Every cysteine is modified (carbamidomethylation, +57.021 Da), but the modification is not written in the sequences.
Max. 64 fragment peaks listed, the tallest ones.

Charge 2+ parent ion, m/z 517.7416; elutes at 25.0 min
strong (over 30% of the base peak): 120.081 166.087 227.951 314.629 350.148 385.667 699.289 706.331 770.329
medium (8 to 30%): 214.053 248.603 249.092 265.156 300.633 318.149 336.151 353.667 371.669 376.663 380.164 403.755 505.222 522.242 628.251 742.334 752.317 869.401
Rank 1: TM[+15.9949]QNHAAVF
Probability correct: 98%
Mods: oxidation on M2 | Formula: C44H67N13O14S | Theoretical neutral mass: 1033.4651 Da | Share of listed intensity explained: 66% | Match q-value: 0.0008 | Protein: Succinate dehydrogenase [ubiquinone] flavoprotein subunit, mitochondrial (Sdha, G5BPG8) | Position in protein: 519-527 | Measured neutral mass: 1033.469 Da | Specificity: one end was not made by the enzyme
Identified fragments:
m/z 350.148: b(6)++
m/z 770.329: b(7)
m/z 166.087: y(1)
m/z 120.081: Imm-F
m/z 314.629: b(5)++
m/z 385.667: b(7)++
m/z 699.289: b(6)
m/z 706.331: b(7)-CH4SO
m/z 628.251: b(5)
m/z 742.334: a(7)
m/z 265.156: y(2)
m/z 869.401: b(8)
m/z 376.663: b(7)-H2O++
m/z 752.317: b(7)-H2O
m/z 249.092: b(2)

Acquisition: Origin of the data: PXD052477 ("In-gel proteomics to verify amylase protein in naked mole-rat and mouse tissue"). Species listed for the study: Mus musculus and Heterocephalus glaber. Sample details: extract: in-gel tryptic digest. Digest: trypsin. Instrument: Orbitrap Exploris 480, HCD.